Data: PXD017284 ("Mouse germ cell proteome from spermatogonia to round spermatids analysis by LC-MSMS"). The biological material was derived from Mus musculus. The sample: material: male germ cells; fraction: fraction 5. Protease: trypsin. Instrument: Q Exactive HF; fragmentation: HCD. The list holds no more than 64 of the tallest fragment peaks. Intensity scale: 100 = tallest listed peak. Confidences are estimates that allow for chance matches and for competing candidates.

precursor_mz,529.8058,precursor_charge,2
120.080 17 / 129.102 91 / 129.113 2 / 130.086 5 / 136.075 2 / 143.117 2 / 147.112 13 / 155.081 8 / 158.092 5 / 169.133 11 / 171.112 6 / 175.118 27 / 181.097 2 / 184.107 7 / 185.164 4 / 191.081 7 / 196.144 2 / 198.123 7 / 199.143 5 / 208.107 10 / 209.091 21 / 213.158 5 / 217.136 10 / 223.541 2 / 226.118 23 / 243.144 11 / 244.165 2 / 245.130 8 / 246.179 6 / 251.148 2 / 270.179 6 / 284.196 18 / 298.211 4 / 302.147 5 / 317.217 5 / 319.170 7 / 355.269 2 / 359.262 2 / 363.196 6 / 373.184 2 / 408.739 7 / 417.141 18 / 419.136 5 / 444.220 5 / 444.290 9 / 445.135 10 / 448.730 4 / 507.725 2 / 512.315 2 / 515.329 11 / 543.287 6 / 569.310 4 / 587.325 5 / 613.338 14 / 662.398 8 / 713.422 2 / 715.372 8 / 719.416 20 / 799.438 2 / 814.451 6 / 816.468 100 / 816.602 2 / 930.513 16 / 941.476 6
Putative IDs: {"KNPGFAAVVR": "99%"}
Molecular formula: C48H79N15O12 | Calculated monoisotopic mass: 1057.6033 Da | Cleavages seen: 7 of 9 | Protein match: FYVE, RhoGEF and PH domain-containing protein 6 (Fgd6, Q69ZL1) | Measured neutral mass: 1057.597 Da | Order not fixed by the main ion series: A7-V9
Peak assignments: 816.468 y8, 175.118 y1, 226.118 b2-NH3, 719.416 y7, 120.080 immonium F, 930.513 y9, 243.144 b2, 515.329 y5, 444.290 y4, 662.398 y6, 408.739 y8++, 543.287 internal-PGFAAV, 270.179 internal-AVV, 302.147 internal-PGF, 444.220 internal-PGFAA, 158.092 y1-NH3, 129.113 immonium R, 373.184 internal-PGFA, 799.438 y8-NH3